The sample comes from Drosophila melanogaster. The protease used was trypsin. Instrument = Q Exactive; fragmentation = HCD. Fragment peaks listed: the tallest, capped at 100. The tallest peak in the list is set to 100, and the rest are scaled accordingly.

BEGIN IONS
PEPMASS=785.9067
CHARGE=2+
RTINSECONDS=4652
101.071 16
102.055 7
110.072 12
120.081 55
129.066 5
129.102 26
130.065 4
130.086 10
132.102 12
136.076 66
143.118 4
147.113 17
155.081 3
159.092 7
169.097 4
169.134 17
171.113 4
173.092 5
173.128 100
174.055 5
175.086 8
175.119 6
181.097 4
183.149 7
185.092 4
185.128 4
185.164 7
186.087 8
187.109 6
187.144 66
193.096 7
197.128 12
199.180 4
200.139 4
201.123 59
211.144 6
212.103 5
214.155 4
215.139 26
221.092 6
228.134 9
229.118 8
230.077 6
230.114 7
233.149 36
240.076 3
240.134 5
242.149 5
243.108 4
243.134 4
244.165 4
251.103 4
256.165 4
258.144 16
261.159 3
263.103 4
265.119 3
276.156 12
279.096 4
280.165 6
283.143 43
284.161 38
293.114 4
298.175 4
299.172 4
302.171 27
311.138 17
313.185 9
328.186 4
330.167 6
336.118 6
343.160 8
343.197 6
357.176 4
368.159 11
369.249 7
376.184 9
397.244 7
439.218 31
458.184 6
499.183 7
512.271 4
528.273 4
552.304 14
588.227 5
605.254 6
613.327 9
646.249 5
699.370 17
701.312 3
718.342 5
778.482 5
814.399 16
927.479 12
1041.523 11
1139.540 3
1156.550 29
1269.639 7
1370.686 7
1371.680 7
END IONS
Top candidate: SLTIDNLDFLYEK
Confidence: near certain
Mods: none | Monoisotopic mass: 1569.7926 Da | Explained intensity: 64%
Labelled peaks:
- 102.06: imm(E)
- 120.08: imm(F)
- 129.10: y1-H2O
- 130.09: y1-NH3
- 136.08: imm(Y)
- 147.11: y1
- 173.13: a2
- 187.14: int(LT-CO)
- 197.13: int(LT-H2O)
- 200.14: int(NL-CO)
- 201.12: b2
- 215.14: int(LT)
- 228.13: int(NL)
- 229.12: int(ID)
- 230.08: int(DN)
- 258.14: y2-H2O
- 261.16: int(FL)
- 263.10: int(DF)
- 265.12: int(YE-CO)
- 276.16: y2
- 284.16: b3-H2O
- 293.11: int(YE)
- 302.17: b3
- 330.17: int(TID)
- 343.16: int(IDN)
- 376.18: int(LDF)
- 397.24: b4-H2O
- 439.22: y3
- 458.18: int(DNLD)
- 512.27: b5-H2O
- 552.30: y4
- 699.37: y5
- 814.40: y6
- 927.48: y7
- 1041.52: y8
- 1156.55: y9
- 1269.64: y10
- 1370.69: y11
- 1371.68: y11 isotope